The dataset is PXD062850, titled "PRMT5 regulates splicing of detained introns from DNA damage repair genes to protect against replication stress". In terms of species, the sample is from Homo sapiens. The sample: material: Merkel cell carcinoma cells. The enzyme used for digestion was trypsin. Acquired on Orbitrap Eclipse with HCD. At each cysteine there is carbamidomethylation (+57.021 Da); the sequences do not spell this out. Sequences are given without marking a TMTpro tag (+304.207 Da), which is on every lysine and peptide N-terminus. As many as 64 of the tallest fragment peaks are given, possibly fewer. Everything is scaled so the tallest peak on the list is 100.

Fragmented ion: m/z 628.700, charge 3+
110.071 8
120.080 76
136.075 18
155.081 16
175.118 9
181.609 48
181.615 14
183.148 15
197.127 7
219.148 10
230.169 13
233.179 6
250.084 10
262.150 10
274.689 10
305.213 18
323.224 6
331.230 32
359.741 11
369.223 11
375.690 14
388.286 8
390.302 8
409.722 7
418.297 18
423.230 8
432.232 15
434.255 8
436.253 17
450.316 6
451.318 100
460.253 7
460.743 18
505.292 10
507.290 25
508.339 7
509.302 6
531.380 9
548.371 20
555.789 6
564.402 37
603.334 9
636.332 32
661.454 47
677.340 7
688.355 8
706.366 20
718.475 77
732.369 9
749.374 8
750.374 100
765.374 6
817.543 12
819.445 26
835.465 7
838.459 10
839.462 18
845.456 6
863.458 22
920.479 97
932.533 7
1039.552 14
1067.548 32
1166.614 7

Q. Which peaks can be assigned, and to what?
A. 120.080 = immonium F, 155.081 = GP internal, 305.213 = intact tag, 331.230 = y3²⁺, 359.741 = y4²⁺, 436.253 = b1, 451.318 = y1, 507.290 = b2, 564.402 = y2, 636.332 = b3, 661.454 = y3, 718.475 = y4, 732.369 = b4-H2O, 750.374 = b4, 817.543 = y5, 835.465 = a5, 863.458 = b5, 920.479 = b6, 1039.552 = a7, 1067.548 = b7, 1166.614 = b8

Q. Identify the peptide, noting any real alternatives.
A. MAENLGFVGPLK
Est. probability: 99%

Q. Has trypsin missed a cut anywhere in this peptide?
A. None.

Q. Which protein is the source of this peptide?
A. Succinate--CoA ligase [GDP-forming] subunit beta, mitochondrial (SUCLG2, Q96I99), residues 207 to 218.

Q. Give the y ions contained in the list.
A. y1, y2, y3, y4 and y5.